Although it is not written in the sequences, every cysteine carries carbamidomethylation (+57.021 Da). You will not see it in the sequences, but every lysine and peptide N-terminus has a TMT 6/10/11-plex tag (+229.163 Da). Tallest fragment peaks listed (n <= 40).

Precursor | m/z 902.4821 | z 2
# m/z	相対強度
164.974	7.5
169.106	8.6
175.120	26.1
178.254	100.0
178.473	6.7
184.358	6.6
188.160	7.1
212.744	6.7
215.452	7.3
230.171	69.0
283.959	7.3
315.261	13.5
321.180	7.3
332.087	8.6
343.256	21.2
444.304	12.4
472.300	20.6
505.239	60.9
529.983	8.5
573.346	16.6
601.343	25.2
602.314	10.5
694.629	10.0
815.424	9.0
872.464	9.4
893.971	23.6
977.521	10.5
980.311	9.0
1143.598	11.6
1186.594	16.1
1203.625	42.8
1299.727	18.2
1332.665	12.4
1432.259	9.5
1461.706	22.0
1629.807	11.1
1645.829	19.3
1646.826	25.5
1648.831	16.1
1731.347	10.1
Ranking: {"IEEPEKDNSER": "secure"}
Molecular formula: C70[13C]8H128N18[15N]2O28
Matched intensity: 58%
Backbone bonds with an ion: 6 of 10
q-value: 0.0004
Species: Desulfitobacterium hafniense
Order not fixed by the main ion series: P4-E5, K6-D7, N8-E10
Peak assignments:
175.120 y1
505.239 y4
977.521 y6
1203.625 y8
602.314 y8²⁺
1332.665 y9
1461.706 y10
343.256 b1
472.300 b2
601.343 b3
1299.727 b7
815.424 b10²⁺
1186.594 y8-NH3
315.261 a1
444.304 a2
573.346 a3
893.971 parent-NH3²⁺
230.171 intact tag

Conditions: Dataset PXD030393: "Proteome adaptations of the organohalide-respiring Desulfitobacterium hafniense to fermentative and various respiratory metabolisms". Sample from Desulfitobacterium hafniense DCB-2. Conditions of this sample: strain: DCB-2; material: cells; extract: OFF-Gel peptide fraction; fraction: 01. Proteins were proteolysed with trypsin. Instrument: Orbitrap Fusion Lumos; fragmentation: HCD.